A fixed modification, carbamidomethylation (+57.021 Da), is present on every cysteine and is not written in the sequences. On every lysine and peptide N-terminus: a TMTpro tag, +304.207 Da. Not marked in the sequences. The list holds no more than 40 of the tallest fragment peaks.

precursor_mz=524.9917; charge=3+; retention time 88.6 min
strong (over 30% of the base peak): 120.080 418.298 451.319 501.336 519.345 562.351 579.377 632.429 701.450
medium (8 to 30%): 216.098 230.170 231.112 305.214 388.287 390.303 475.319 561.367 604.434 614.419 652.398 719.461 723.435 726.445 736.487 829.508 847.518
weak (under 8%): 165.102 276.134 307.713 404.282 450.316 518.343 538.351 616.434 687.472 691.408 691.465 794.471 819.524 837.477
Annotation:
451.319,y1
519.345,b2
120.080,imm F
632.429,b3
418.298,b1
501.336,b2-H2O
562.351,y2-NH3
579.377,y2
701.450,b4-H2O
726.445,y3
719.461,b4
847.518,b5
305.214,whole tag
561.367,y2-H2O
614.419,b3-H2O
829.508,b5-H2O
390.303,a1
604.434,a3
216.098,SQ internal
819.524,a5
276.134,QF internal
837.477,y4-NH3
691.465,a4
Peptide candidates:
* LTLSQFQK (confidence 0.99)
Mass error: +0.0 ppm
Bonds covered: 7 of 7
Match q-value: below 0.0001
Source protein: Nuclear pore complex protein Nup93 (Nup93, Q8BJ71)
Residues: 435-442
Observed mass: 1571.953 Da

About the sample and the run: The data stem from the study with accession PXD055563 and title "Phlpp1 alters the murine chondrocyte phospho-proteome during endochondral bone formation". The sample material stems from Mus musculus. Recorded for this sample: material: chondrocytes; extract: total protein (unenriched); fraction: 09. enzyme=trypsin. Instrument: Orbitrap Fusion Lumos.